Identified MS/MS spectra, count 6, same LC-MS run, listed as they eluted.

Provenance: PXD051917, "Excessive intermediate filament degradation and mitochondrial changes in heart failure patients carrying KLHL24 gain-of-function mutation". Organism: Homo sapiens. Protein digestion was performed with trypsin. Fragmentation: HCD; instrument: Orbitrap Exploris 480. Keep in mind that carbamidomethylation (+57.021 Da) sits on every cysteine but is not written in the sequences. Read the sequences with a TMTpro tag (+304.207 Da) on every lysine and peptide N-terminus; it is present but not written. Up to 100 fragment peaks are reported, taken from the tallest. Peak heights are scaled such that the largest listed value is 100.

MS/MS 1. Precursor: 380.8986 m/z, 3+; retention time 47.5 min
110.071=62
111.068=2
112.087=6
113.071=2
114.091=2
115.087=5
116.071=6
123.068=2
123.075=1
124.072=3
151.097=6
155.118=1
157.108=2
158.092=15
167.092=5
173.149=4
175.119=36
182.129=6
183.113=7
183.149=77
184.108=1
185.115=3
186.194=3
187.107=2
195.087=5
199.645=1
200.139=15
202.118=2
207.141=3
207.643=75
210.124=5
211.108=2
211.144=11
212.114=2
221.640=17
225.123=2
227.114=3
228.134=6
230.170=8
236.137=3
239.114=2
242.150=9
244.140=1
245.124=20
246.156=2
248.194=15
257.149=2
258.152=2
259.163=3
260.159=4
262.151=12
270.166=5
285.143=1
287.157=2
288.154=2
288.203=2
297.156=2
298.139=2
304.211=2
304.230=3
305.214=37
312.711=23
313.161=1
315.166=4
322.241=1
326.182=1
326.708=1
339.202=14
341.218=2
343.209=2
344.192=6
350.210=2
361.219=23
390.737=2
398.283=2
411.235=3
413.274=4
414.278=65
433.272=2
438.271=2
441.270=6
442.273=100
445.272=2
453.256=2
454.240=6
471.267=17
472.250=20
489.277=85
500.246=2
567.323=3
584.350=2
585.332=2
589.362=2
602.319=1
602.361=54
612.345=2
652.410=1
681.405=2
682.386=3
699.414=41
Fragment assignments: [(175.12, "y1 +R"), (262.15, "y2 +S"), (361.22, "y3 +V"), (489.28, "y4 +Q"), (602.36, "y5 +I"), (699.41, "y6 +P"), (350.21, "y6^2+"), (442.27, "b1 +H"), (221.64, "b1^2+"), (270.17, "b2^2+ +P"), (652.41, "b3 +I"), (326.71, "b3^2+"), (390.74, "b4^2+ +Q"), (157.11, "y1-H2O"), (158.09, "y1-NH3"), (244.14, "y2-H2O"), (245.12, "y2-NH3"), (123.07, "y2-NH3^2+"), (343.21, "y3-H2O"), (344.19, "y3-NH3"), (471.27, "y4-H2O"), (472.25, "y4-NH3"), (236.14, "y4-H2O^2+"), (584.35, "y5-H2O"), (585.33, "y5-NH3"), (681.41, "y6-H2O"), (682.39, "y6-NH3"), (414.28, "a1"), (183.15, "int PI-CO"), (187.11, "int VS"), (200.14, "int QV-CO"), (211.14, "int PI"), (228.13, "int QV"), (242.15, "int IQ"), (297.16, "int QVS-H2O"), (315.17, "int QVS"), (339.20, "int PIQ"), (341.22, "int IQV"), (438.27, "int PIQV"), (110.07, "immonium H"), (112.09, "immonium R-NH3"), (305.21, "intact tag")]
Candidate: HPIQVSR (prob. 99%)
Monoisotopic mass: 1139.6736 Da
Precursor error: +0.3 ppm
Bonds covered: 6 of 6

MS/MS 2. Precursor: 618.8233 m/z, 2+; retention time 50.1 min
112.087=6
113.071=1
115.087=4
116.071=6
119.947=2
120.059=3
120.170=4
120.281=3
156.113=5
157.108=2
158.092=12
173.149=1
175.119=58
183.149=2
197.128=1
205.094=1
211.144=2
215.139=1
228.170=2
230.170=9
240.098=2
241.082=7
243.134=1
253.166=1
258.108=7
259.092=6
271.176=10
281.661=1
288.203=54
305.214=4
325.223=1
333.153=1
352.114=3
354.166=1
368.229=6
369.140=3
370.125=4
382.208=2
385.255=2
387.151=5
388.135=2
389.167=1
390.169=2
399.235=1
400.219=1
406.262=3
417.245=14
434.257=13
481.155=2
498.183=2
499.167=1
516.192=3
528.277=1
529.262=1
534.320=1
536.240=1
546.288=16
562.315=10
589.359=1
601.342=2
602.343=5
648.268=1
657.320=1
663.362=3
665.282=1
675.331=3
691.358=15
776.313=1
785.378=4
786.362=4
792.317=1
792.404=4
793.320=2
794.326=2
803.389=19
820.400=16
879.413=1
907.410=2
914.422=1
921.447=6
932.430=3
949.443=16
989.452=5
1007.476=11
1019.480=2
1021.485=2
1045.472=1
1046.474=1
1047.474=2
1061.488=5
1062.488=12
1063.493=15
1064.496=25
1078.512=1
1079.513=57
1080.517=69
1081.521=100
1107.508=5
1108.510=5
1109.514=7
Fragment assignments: [(175.12, "y1 +R"), (288.20, "y2 +L"), (417.25, "y3 +E"), (546.29, "y4 +E"), (675.33, "y5 +E"), (803.39, "y6 +Q"), (434.26, "b1 +E"), (562.32, "b2 +Q"), (691.36, "b3 +E"), (820.40, "b4 +E"), (949.44, "b5 +E"), (157.11, "y1-H2O"), (158.09, "y1-NH3"), (271.18, "y2-NH3"), (399.24, "y3-H2O"), (400.22, "y3-NH3"), (528.28, "y4-H2O"), (529.26, "y4-NH3"), (657.32, "y5-H2O"), (785.38, "y6-H2O"), (786.36, "y6-NH3"), (406.26, "a1"), (534.32, "a2"), (663.36, "a3"), (792.40, "a4"), (921.45, "a5"), (369.14, "int QEE-H2O"), (370.13, "int EEE-H2O"), (387.15, "int QEE"), (388.14, "int EEE"), (516.19, "int QEEE"), (112.09, "immonium R-NH3"), (305.21, "intact tag")]
Candidate: EQEEELR (prob. 99%)
Monoisotopic mass: 1235.6318 Da
Precursor error: +0.2 ppm
Bonds covered: 6 of 6

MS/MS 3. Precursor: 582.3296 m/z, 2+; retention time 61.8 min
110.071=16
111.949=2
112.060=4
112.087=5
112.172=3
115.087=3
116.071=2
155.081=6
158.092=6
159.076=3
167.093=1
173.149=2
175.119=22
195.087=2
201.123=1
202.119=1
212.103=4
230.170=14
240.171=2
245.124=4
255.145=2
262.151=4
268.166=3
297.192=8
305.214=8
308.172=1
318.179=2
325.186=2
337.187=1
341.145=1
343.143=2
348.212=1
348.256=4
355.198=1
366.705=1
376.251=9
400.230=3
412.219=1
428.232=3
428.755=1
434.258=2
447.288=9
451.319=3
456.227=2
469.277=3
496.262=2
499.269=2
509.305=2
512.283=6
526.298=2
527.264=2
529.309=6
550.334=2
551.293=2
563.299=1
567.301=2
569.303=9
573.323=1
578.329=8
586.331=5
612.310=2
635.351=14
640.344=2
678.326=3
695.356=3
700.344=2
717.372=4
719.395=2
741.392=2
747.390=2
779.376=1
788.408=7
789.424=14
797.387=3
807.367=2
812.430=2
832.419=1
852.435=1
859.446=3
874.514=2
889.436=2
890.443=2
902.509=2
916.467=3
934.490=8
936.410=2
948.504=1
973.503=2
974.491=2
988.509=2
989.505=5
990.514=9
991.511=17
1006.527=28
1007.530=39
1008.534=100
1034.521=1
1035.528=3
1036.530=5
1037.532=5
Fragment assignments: [(175.12, "y1 +R"), (262.15, "y2 +S"), (529.31, "y5 +PGI"), (586.33, "y6 +G"), (717.37, "y7 +M"), (788.41, "y8 +A"), (376.25, "b1 +A"), (447.29, "b2 +A"), (578.33, "b3 +M"), (635.35, "b4 +G"), (789.42, "b6 +PG"), (902.51, "b7 +I"), (158.09, "y1-NH3"), (245.12, "y2-NH3"), (512.28, "y5-NH3"), (569.30, "y6-NH3"), (700.34, "y7-NH3"), (348.26, "a1"), (550.33, "a3"), (874.51, "a7"), (573.32, "parent-H2O^2+"), (212.10, "int GPG"), (268.17, "int PGI"), (325.19, "int GPGI"), (343.14, "int MGPG"), (355.20, "int PGIS"), (112.09, "immonium R-NH3"), (305.21, "intact tag")]
Candidate: AAMGPGISR (prob. 99%)
Monoisotopic mass: 1162.6453 Da
Precursor error: -0.6 ppm
Bonds covered: 7 of 8
Further peaks fit a co-eluting peptide: EEDEEVSAELGHQAPSHR (4+), giving y4 496.26, b2 563.30, y5 567.30, b3 678.33, y6 695.36, b4 807.37, y7 832.42, y8 889.44, b5 936.41

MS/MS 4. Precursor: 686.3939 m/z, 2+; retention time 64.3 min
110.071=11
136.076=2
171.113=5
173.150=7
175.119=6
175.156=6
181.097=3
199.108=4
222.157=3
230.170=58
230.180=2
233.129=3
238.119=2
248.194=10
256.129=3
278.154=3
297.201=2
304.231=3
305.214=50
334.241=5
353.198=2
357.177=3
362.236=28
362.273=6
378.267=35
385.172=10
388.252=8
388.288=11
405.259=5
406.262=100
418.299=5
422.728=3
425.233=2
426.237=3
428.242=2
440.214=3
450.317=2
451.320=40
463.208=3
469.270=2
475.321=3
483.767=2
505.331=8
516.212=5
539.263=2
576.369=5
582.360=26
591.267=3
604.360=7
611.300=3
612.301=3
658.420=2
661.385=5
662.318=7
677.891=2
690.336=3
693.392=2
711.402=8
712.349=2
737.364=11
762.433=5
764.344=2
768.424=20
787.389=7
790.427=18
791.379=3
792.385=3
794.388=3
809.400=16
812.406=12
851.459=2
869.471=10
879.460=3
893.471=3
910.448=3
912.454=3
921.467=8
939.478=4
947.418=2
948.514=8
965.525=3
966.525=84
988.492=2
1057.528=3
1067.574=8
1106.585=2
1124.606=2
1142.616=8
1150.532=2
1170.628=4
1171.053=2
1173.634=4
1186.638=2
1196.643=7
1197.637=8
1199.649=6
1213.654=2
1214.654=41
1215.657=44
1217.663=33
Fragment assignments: [(451.32, "y1 +K"), (582.36, "y2 +M"), (711.40, "y3 +E"), (768.42, "y4 +G"), (869.47, "y5 +T"), (966.53, "y6 +P"), (483.77, "y6^2+"), (406.26, "b1 +T"), (604.36, "b3 +PT"), (661.39, "b4 +G"), (790.43, "b5 +E"), (921.47, "b6 +M"), (693.39, "y3-H2O"), (851.46, "y5-H2O"), (426.24, "y5-H2O^2+"), (948.51, "y6-H2O"), (378.27, "a1"), (475.32, "a2"), (576.37, "a3"), (762.43, "a5"), (893.47, "a6"), (238.12, "int PTG-H2O"), (256.13, "int PTG"), (385.17, "int PTGE"), (516.21, "int PTGEM"), (305.21, "intact tag")]
Candidate: TPTGEMK (prob. 99%)
Monoisotopic mass: 1370.7725 Da
Precursor error: +0.6 ppm
Bonds covered: 6 of 6

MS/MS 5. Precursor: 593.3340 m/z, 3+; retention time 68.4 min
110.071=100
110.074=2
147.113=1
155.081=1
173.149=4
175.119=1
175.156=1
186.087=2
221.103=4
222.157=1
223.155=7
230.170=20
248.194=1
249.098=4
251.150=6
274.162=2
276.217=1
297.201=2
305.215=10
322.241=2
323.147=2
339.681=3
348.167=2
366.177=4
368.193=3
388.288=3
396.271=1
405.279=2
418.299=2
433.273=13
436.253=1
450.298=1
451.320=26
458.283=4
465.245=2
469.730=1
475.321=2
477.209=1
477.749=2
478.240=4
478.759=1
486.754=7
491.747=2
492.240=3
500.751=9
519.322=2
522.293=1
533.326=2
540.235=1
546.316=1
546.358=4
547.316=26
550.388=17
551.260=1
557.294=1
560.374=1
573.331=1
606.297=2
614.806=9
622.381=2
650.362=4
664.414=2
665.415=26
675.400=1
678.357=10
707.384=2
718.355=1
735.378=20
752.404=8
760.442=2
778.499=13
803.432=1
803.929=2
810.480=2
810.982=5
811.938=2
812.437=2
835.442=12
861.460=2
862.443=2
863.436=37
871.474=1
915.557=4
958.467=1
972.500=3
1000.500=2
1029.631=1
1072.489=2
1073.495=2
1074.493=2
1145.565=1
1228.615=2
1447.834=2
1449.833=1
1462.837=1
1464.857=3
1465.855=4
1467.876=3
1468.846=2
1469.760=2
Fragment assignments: [(451.32, "y1 +K"), (550.39, "y2 +V"), (665.42, "y3 +D"), (778.50, "y4 +L"), (915.56, "y5 +H"), (458.28, "y5^2+"), (433.27, "b1 +Q"), (547.32, "b2 +N"), (678.36, "b3 +M"), (735.38, "b4 +G"), (863.44, "b5 +Q"), (1000.50, "b6 +H"), (500.75, "b6^2+"), (557.29, "b7^2+ +L"), (1228.62, "b8 +D"), (614.81, "b8^2+"), (718.36, "b4-NH3"), (491.75, "b6-H2O^2+"), (492.24, "b6-NH3^2+"), (606.30, "b8-NH3^2+"), (405.28, "a1"), (519.32, "a2"), (650.36, "a3"), (707.38, "a4"), (835.44, "a5"), (972.50, "a6"), (186.09, "int GQ"), (223.16, "int HL-CO"), (251.15, "int HL"), (323.15, "int GQH"), (366.18, "int HLD"), (465.25, "int HLDV"), (110.07, "immonium H"), (305.22, "intact tag")]
Candidate: QNMGQHLDVK (prob. 99%)
Monoisotopic mass: 1776.9802 Da
Precursor error: -0.0 ppm
Bonds covered: 9 of 9

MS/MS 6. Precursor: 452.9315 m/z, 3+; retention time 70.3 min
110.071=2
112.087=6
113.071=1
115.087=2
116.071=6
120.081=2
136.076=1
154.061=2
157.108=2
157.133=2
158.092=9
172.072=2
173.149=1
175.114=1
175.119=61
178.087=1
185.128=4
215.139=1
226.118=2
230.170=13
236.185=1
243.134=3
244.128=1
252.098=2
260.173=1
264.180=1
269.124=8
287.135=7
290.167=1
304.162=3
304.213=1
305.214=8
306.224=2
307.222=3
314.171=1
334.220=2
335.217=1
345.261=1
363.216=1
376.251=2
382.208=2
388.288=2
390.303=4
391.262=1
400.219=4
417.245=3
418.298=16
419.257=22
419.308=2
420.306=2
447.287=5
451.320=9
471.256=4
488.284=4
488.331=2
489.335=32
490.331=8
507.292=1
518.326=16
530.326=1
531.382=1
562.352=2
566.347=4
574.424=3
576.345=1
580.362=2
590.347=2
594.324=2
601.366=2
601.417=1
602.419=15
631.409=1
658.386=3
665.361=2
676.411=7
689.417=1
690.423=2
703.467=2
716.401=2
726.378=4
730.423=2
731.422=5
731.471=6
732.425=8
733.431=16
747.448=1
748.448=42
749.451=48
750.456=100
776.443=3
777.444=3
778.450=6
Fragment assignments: [(451.32, "y1 +K"), (566.35, "y2 +D"), (726.38, "y3 +C"), (376.25, "b1 +A"), (447.29, "b2 +A"), (518.33, "b3 +A"), (631.41, "b4 +L"), (490.33, "a3"), (305.21, "intact tag")]
Candidate: AAALCDK (prob. 85%)
Monoisotopic mass: 1355.7728 Da
Precursor error: -0.1 ppm
Bonds covered: 6 of 6